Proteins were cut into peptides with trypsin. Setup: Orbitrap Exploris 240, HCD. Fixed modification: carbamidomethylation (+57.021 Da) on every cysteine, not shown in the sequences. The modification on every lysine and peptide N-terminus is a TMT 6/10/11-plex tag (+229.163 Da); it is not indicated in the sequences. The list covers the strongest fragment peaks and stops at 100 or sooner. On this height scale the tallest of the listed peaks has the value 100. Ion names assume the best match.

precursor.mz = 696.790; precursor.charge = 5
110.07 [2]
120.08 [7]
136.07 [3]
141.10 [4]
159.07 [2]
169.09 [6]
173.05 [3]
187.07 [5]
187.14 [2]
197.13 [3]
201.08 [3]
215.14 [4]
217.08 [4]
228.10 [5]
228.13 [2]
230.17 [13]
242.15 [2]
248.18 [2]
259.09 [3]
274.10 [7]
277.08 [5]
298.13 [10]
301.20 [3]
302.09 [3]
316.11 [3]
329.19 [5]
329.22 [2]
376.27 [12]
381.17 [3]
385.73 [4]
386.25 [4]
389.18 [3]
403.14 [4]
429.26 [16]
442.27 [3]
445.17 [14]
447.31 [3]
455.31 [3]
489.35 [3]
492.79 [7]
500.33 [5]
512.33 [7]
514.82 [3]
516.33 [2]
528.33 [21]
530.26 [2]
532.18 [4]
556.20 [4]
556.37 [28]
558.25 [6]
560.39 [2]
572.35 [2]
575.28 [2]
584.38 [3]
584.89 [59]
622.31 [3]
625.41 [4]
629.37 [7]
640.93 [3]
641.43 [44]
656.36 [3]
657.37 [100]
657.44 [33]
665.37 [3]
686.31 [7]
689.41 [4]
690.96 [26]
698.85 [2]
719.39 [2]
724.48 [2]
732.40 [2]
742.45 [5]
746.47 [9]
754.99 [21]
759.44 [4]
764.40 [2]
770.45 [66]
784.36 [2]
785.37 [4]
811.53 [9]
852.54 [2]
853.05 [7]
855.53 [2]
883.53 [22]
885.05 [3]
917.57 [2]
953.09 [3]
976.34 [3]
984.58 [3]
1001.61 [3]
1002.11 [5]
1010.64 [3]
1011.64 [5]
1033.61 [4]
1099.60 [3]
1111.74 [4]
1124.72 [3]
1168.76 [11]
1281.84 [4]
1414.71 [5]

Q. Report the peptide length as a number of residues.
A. 26 amino acid residues.

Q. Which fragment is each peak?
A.
y_1	376.27
y_2	489.35
y_3	560.39
y_4	657.44
y_4++	329.22
y_6	1111.74
y_6++	556.37
y_7	1168.76
y_7++	584.89
y_8	1281.84
y_8++	641.43
y_9++	690.96
y_10++	754.99
y_11++	811.53
y_12++	885.05
y_15++	1033.61
y_15+++	689.41
b_1	301.20
b_2	429.26
b_3	528.33
b_4	657.37
b_5	770.45
b_6	883.53
b_7	984.58
b_8	1099.60
b_11	1414.71
y_10-NH3++	746.47
y_12-CH4SO++	853.05
y_15-CH4SO++	1001.61
a_3	500.33
a_4	629.37
a_5	742.45
a_6	855.53
int(PA-CO)	141.10
int(GE-CO)	159.07
int(PA)	169.09
int(DG)	173.05
int(GE)	187.07
int(IT-CO)	187.14
int(IT-H2O)	197.13
int(AE)	201.08
int(IT)	215.14
int(TD)	217.08
int(QV)	228.13
int(IQ)	242.15
int(EE)	259.09
int(TDG)	274.10
int(EM(ox))	277.08
int(EPA)	298.13
int(DGE)	302.09
int(GEE)	316.11
int(M(ox)IQ)	389.18
int(TDGE)	403.14
int(PAEM(ox))	445.17
int(PK)	455.31
int(GPK)	512.33
int(PAEM(ox)I)	558.25
int(LGPK)	625.41
int(PAEM(ox)IQ)	686.31
tag ion	230.17
y_15-CH4SO++ 13C	1002.11

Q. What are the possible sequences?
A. AQVEIITDGEEPAEM(ox)IQVLGPKPALK, 0.99

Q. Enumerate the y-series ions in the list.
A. y1, y2, y3, y4, y6, y7, y8, y9, y10, y11, y12 and y15.

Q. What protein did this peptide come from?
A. Macrophage-capping protein (Capg, P24452), residues 208 to 233.

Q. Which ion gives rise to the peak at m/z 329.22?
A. The peak at m/z 329.22 comes from y_4++, that is, the last 4 residues (PALK), charge 2+.